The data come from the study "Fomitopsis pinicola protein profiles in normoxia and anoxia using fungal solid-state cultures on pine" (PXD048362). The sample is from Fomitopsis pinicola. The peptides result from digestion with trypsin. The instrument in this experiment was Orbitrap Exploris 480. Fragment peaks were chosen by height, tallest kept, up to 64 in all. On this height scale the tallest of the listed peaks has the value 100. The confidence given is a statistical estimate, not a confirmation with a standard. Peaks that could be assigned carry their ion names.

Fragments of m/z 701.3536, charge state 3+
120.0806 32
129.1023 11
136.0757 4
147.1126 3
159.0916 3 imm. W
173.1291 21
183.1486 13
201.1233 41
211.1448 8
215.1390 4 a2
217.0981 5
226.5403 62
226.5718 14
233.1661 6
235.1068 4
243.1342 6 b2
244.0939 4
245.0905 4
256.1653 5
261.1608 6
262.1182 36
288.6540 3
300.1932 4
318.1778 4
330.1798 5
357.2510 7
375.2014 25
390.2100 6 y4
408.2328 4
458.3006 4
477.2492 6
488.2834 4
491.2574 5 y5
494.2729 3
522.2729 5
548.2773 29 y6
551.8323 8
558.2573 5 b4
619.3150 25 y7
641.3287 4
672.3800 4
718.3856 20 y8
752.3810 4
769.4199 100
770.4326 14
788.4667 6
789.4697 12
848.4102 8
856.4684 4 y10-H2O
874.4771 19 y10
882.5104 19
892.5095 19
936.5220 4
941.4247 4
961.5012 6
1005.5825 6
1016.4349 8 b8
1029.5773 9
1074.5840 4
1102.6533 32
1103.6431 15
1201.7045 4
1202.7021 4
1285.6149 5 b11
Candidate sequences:
#1 IEEWSQQDLVGVVAGTGTGR | 0.99
Molecular formula: C90H144N26O32 | Mass error: -2.4 ppm | Explained intensity: 18% | Backbone bonds with an ion: 10 of 19 | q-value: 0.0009
Another precursor seems to contribute: TVVPISALYTPLK (2+, m/z 701.42): 147.11 [y1]; 201.12 [b2]; 300.19 [b3]; 357.25 [y3]; 458.30 [y4]; 892.51 [y8]; 1102.65 [y10]